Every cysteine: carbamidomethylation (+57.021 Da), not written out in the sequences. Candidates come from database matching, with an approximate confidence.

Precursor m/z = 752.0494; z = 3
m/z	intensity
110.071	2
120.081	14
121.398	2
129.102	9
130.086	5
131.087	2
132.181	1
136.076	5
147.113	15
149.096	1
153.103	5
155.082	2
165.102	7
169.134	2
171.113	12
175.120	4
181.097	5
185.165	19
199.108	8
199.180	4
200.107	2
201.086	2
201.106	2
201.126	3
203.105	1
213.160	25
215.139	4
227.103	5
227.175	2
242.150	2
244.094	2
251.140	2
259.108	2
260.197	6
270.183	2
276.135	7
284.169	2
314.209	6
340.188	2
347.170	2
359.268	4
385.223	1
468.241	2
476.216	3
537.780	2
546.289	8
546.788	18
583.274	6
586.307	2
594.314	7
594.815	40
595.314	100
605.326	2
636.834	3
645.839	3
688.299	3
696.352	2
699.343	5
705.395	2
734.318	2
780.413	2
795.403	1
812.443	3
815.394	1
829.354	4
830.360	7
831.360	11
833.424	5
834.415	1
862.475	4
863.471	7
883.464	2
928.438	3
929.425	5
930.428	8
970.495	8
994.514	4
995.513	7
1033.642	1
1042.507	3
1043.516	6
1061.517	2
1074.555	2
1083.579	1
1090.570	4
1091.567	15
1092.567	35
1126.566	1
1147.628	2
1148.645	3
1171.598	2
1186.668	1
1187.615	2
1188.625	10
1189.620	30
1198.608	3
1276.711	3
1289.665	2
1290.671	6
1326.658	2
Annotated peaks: 147.11 = y1+ +K, 284.17 = y2+ +H, 385.22 = y3+ +T, 699.34 = y6+ +AQD, 883.46 = y8+ +AL, 970.50 = y9+ +S, 1083.58 = y10+ +I, 1198.61 = y11+ +D, 1326.66 = y12+ +Q, 833.42 = y15++ +PEL, 276.14 = b2+ +FQ, 347.17 = b3+ +A, 476.22 = b4+ +E, 815.39 = b7+ +IPE, 129.10 = y1-H2O+, 130.09 = y1-NH3+, 795.40 = y7-NH3+, 259.11 = b2-NH3+, 110.07 = imm H, 120.08 = imm F
Top hit: FQAEIPELQDISALAQDTHK (strong, 90%)
Modifications: none
Mass error: -0.6 ppm
Bonds covered: 14 of 19
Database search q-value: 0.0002
Protein match: Transcriptional-regulating factor 1 (TRERF1, Q96PN7)
Position in protein: 787-806
Species: Homo sapiens
Residues whose order the peaks leave open: F1-Q2, P6-E7, A13-L14, A15-D17

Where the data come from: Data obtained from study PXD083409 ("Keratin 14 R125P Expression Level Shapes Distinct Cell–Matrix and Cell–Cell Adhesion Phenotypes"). Source species: Homo sapiens. Conditions of this sample: material: integrin adhesion complexes from keratinocytes; time: 72 h culture; extract: DTBP-crosslinked integrin adhesion complex isolation, in-gel trypsin digestion. The sample was digested using trypsin. The measurements were made on Q Exactive HF.